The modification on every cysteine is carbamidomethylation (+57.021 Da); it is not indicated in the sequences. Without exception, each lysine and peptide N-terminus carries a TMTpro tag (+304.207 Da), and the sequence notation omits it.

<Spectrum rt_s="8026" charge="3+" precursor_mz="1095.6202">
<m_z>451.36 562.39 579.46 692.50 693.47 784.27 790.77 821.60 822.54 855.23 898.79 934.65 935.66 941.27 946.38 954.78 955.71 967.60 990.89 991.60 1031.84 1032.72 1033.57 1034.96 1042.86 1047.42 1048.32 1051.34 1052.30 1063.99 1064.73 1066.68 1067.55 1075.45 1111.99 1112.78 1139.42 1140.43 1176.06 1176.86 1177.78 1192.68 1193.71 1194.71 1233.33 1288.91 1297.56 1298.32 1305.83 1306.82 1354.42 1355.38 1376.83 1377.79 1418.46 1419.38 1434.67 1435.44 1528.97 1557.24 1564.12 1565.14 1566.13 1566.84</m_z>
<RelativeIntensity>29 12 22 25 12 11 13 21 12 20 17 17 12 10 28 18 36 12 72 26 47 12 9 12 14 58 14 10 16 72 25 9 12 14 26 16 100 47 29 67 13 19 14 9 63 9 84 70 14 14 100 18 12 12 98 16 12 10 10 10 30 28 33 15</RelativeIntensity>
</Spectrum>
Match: ISQEKEQQESLALEELELQK - 99%
PTMs: only the fixed ones
Chemical formula: C125[13C]21H245N29[15N]6O48
Calculated monoisotopic mass: 3283.8333 Da
Mass error: +1.7 ppm
Protein: Golgin subfamily A member 4 (GOLGA4, Q13439)
Residues: 525-544
Taxon: Homo sapiens
Observed mass: 3283.839 Da
Order taken from the database: S2-Q8
Fragment assignments: y1 (451.36) | y2 (579.46) | y3 (692.50) | y4 (821.60) | y5 (934.65) | y7 (1192.68) | y8 (1305.83) | y9 (1376.83) | y19^2+ (1434.67) | b8^2+ (790.77) | b9^2+ (855.23) | b10^2+ (898.79) | b12^2+ (990.89) | b13^2+ (1047.42) | b14^2+ (1111.99) | b15^2+ (1176.06) | b17^2+ (1297.56) | y2-NH3 (562.39) | b6-NH3 (1306.82) | y3 isotope (693.47) | y4 isotope (822.54) | y5 isotope (935.66) | y7 isotope (1193.71) | y9 isotope (1377.79)

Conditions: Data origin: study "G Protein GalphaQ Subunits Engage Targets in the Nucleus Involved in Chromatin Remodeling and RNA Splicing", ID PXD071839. Taxonomy: Homo sapiens. Sample details: strain: HEK293A; material: cells; extract: streptavidin pulldown of biotinylated proteins; multiplexed conditions: Galphaq(Q209L)-TurboID, Galphaq(wild type)-TurboID, TurboID-CaaX control. Proteins were digested with trypsin. The measurements used Orbitrap Fusion as the mass spectrometer and CID for fragmentation. Low-resolution MS/MS; allow 0.5 m/z on fragment masses.